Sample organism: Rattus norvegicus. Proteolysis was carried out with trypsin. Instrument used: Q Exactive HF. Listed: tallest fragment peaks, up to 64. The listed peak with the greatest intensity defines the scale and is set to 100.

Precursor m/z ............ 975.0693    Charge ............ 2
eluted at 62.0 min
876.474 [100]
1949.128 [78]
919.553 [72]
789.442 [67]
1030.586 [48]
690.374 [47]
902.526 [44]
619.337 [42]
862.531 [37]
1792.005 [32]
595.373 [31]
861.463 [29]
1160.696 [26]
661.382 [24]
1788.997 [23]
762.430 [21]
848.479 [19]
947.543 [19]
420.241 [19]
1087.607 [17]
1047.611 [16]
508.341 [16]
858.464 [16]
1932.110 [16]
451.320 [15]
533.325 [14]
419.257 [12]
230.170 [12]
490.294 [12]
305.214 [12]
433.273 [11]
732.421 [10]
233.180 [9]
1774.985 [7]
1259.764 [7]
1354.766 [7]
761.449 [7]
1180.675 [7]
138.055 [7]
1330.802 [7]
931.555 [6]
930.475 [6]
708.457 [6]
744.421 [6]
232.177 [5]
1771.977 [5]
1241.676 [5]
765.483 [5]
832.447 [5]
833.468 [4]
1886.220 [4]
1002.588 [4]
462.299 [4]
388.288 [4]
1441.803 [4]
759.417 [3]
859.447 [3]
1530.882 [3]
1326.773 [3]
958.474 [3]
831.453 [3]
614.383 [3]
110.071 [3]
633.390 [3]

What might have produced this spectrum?
[TMTpro]-NAEAVLQGPGISGK[TMTpro] [99%]

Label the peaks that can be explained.
305.214 → intact tag
419.257 → b1
451.320 → y1
462.299 → a2
490.294 → b2
508.341 → y2
595.373 → y3
619.337 → b3
690.374 → b4
708.457 → y4
761.449 → a5
765.483 → y5
789.442 → b5
862.531 → y6
902.526 → b6
919.553 → y7
1002.588 → a7
1030.586 → b7
1047.611 → y8
1087.607 → b8
1160.696 → y9
1241.676 → b10
1259.764 → y10
1326.773 → a11
1330.802 → y11
1354.766 → b11
1441.803 → b12
1530.882 → y13
1949.128 → prec

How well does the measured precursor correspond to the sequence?
Theoretical m/z 975.0692; mass error +0.1 ppm.

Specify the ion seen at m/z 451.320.
That peak, m/z 451.320, is y1: the last residue (K), charge 1+.